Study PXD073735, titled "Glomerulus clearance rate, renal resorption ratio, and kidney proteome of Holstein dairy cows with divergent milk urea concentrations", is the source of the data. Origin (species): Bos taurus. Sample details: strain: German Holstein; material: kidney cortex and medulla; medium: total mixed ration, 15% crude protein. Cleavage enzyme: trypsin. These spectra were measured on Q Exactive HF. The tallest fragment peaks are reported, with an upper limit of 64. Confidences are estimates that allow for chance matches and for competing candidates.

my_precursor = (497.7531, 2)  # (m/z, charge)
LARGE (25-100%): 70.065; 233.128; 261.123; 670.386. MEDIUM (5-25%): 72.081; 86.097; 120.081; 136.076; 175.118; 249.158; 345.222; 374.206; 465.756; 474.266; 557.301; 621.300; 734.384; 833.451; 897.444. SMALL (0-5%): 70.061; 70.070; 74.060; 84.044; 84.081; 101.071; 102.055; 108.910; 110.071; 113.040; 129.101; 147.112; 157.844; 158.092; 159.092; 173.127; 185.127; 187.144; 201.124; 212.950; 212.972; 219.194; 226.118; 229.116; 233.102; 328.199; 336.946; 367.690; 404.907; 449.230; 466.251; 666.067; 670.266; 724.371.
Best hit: PYLM(+15.99)EAVR
How sure: near certain
Runners-up: none close
Formula: C44H71N11O13S | Calculated mass: 993.4954 Da | Share of listed intensity explained: 85% | Cleavages seen: 6 of 7 | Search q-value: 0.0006 | Residues the ladder does not order: A6-V7
Fragment assignments: 175.118 -> y1 +R | 345.222 -> y3 +AV | 474.266 -> y4 +E | 621.300 -> y5 +M(+15.99) | 734.384 -> y6 +L | 897.444 -> y7 +Y | 449.230 -> y7++ | 261.123 -> b2 +PY | 374.206 -> b3 +L | 158.092 -> y1-NH3 | 328.199 -> y3-NH3 | 557.301 -> y5-CH4SO | 670.386 -> y6-CH4SO | 833.451 -> y7-CH4SO | 233.128 -> a2 | 465.756 -> parent-CH4SO++ | 70.065 -> immonium P | 72.081 -> immonium V | 84.044 -> immonium E-H2O | 86.097 -> immonium L/I | 102.055 -> immonium E | 136.076 -> immonium Y